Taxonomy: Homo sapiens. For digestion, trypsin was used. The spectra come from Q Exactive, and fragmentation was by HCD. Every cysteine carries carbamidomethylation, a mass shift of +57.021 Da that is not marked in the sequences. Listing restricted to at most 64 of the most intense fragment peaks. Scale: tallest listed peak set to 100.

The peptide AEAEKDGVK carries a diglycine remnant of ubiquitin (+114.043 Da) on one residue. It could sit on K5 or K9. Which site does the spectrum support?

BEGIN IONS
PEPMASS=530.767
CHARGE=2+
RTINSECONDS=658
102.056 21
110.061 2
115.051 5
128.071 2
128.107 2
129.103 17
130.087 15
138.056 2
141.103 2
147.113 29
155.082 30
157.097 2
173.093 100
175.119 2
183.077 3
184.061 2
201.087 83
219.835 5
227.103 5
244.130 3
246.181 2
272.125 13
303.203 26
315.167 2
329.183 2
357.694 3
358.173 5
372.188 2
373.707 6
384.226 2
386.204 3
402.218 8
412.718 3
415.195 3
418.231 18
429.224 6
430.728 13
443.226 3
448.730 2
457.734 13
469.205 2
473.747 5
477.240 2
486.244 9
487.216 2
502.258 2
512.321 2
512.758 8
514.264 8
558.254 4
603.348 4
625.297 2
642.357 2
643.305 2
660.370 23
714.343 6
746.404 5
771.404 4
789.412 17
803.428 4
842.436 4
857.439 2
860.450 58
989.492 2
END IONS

The site is K5: AEAEK(gg)DGVK. A fit to y1 at 147.113, y3 at 303.203 and y4 at 418.231 is obtained with K5 and not with K9.

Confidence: firm, 99%
Matched peaks: a2 (173.093), b2 (201.087), y7 (860.450), y1 (147.113), y3 (303.203), y5 (660.370), immonium E (102.056), y4 (418.231), y1-H2O (129.103), y6 (789.412), y1-NH3 (130.087), b3 (272.125), y7++ (430.728), y8-H2O++ (486.244), internal K(gg)DGV (514.264), internal K(gg)D (358.173), y6-H2O (771.404), y7-H2O (842.436), internal AEK(gg)D (558.254), y6-H2O++ (386.204), internal AEK(gg) (443.226), b2-H2O (183.077), a3 (244.130), internal K(gg)DG (415.195), b5 (643.305), y2 (246.181), internal EK(gg)D (487.216), y8 (989.492), internal GV (157.097), b5-H2O (625.297), internal EK(gg)D-H2O (469.205), y5-H2O (642.357), internal EK(gg) (372.188)